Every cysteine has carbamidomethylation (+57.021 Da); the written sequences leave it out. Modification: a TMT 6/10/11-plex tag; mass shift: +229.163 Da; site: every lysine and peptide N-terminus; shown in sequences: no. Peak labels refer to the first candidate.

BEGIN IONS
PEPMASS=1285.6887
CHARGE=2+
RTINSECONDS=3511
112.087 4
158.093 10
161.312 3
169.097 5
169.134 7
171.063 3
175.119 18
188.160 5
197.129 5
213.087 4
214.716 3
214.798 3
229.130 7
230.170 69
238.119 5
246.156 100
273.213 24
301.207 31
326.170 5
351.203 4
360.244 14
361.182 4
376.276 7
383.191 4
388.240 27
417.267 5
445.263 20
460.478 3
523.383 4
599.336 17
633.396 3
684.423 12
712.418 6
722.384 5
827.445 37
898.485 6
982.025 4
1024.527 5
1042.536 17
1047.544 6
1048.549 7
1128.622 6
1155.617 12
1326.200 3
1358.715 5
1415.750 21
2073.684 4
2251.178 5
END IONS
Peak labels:
ion	m/z
y1	175.119
y2	246.156
y3	361.182
y6	722.384
y9	1047.544
y13	1415.750
b1	301.207
b2	388.240
b3	445.263
b5	599.336
b6	712.418
b7	827.445
b8	898.485
b10	1042.536
b11	1155.617
y1-NH3	158.093
y2-NH3	229.130
b10-H2O	1024.527
a1	273.213
a2	360.244
a3	417.267
a6	684.423
int PA	169.097
int PV-CO	169.134
int PV	197.129
int PVE	326.170
int PGLN[Deamidated]	383.191
imm. R-NH3	112.087
whole tag	230.170
y9 13C	1048.549
Likeliest peptide: ASGPGLN[Deamidated]ASGIPASLPVEFTIDAR (confident)
PTMs: deamidation on N7; Chemical formula: C111[13C]4H185N28[15N]O37; Theoretical neutral mass: 2569.3591 Da; Backbone bonds with an ion: 14 of 23; Precursor neutral mass: 2569.363 Da

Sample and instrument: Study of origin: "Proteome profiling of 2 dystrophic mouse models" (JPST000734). Sample: Mus musculus. Sample details: strain: C57BL/6 background; material: tibialis anterior muscle; health: mixed: healthy and Duchenne muscular dystrophy models; time: 80 weeks of age; multiplexed genotypes: wild type, mdx, mdx52 (3 mice each); fraction: IEF fraction 13. Enzyme used for proteolysis: trypsin. Tandem mass spectra were obtained on Q Exactive by means of HCD fragmentation.